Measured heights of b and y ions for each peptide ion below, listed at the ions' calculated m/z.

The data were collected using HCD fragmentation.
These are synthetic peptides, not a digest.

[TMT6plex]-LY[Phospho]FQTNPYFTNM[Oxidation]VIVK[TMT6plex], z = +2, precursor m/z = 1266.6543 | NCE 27
343.254 <15> [b1]
376.276 <100> [y1]
475.344 <46> [y2]
586.284 <17> [b2]
588.428 <27> [y3]
687.497 <12> [y4]
733.352 <15> [b3]
861.411 <24> [b4]
948.575 <16> [y6]
962.459 <14> [b5]
1049.623 <23> [y7]
1076.502 <91> [b6]
1196.691 <10> [y8]
1336.618 <20> [b8]
1456.807 <56> [y10]
1483.686 <16> [b9]
1570.850 <12> [y11]
1671.898 <10> [y12]
1944.880 <7> [b13]

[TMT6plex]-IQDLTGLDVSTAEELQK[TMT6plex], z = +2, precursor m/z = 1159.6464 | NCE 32
343.254 <34> [b1]
376.276 <47> [y1]
471.313 <23> [b2]
504.334 <31> [y2]
586.340 <100> [b3]
617.418 <27> [y3]
699.424 <31> [b4]
746.461 <18> [y4]
800.472 <25> [b5]
857.493 <23> [b6]
875.504 <15> [y5]
946.541 <13> [y6]
970.577 <19> [b7]
1047.588 <12> [y7]
1085.604 <60> [b8]
1134.620 <29> [y8]
1184.672 <19> [b9]
1233.689 <31> [y9]
1271.704 <8> [b10]
1348.716 <21> [y10]
1372.752 <5> [b11]
1443.789 <4> [b12]
1461.800 <6> [y11]
1518.821 <19> [y12]
1572.832 <8> [b13]
1619.869 <16> [y13]
1701.874 <10> [b14]
1732.953 <19> [y14]
1814.958 <6> [b15]
1847.980 <8> [y15]
1943.017 <4> [b16]
1976.039 <5> [y16]

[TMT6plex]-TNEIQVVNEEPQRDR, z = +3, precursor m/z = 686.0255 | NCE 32
175.119 <100> [y1]
223.627 <4> [y3^2]
287.656 <5> [y4^2]
290.146 <9> [y2]
331.218 <7> [b1]
336.183 <86> [y5^2]
400.704 <44> [y6^2]
445.261 <4> [b2]
465.225 <7> [y7^2]
522.247 <5> [y8^2]
571.781 <8> [y9^2]
574.306 <50> [y4]
621.315 <6> [y10^2]
671.358 <50> [y5]
687.387 <40> [b4]
741.887 <19> [y12^2]
800.401 <4> [y6]
806.408 <4> [y13^2]
815.446 <44> [b5]
863.429 <9> [y14^2]
883.965 <3> [b13^2]
914.514 <24> [b6]
929.444 <2> [y7]
941.479 <70> [b14^2]
1013.583 <9> [b7]
1043.486 <4> [y8]
1127.626 <3> [b8]
1142.555 <2> [y9]
1256.668 <5> [b9]
1385.711 <5> [b10]

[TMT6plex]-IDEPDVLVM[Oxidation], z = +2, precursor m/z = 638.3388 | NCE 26
166.053 <47> [y1]
265.122 <39> [y2]
343.254 <4> [b1]
378.206 <7> [y3]
458.281 <3> [b2]
477.274 <2> [y4]
587.324 <7> [b3]
799.404 <39> [b5]
898.472 <87> [b6]
1011.556 <100> [b7]
1110.624 <48> [b8]

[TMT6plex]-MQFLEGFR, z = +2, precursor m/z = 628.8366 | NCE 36
175.119 <84> [y1]
322.187 <6> [y2]
361.211 <46> [b1]
379.209 <100> [y3]
489.269 <63> [b2]
508.251 <10> [y4]
621.336 <14> [y5]
636.338 <86> [b3]
749.422 <55> [b4]
768.404 <22> [y6]
878.464 <61> [b5]
896.462 <32> [y7]
935.486 <44> [b6]
1082.554 <18> [b7]

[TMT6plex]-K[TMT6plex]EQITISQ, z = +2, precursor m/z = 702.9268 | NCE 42
147.076 <22> [y1]
234.108 <38> [y2]
479.310 <77> [b4^2]
529.834 <100> [b5^2]
586.376 <8> [b6^2]
587.428 <14> [b1]
629.892 <4> [b7^2]
716.471 <12> [b2]
844.529 <27> [b3]
957.613 <11> [b4]
1058.661 <12> [b5]

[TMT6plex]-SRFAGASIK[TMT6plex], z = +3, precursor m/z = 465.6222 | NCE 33
237.155 <17> [b2^2]
245.184 <3> [y2^2]
310.690 <4> [b3^2]
317.202 <2> [b1]
346.208 <2> [b4^2]
374.719 <6> [b5^2]
376.276 <70> [y1]
410.237 <6> [b6^2]
453.753 <10> [b7^2]
489.360 <30> [y2]
510.295 <9> [b8^2]
576.392 <39> [y3]
620.372 <100> [b3]
647.429 <9> [y4]
704.450 <12> [y5]
775.488 <4> [y6]
819.467 <2> [b6]
906.500 <2> [b7]
922.556 <3> [y7]
1019.584 <4> [b8]

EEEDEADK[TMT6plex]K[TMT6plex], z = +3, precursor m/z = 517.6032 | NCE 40
259.092 <15> [b2]
367.270 <100> [y2^2]
376.276 <61> [y1]
424.784 <64> [y3^2]
460.302 <94> [y4^2]
524.824 <65> [y5^2]
582.337 <55> [y6^2]
646.859 <30> [y7^2]
711.380 <4> [y8^2]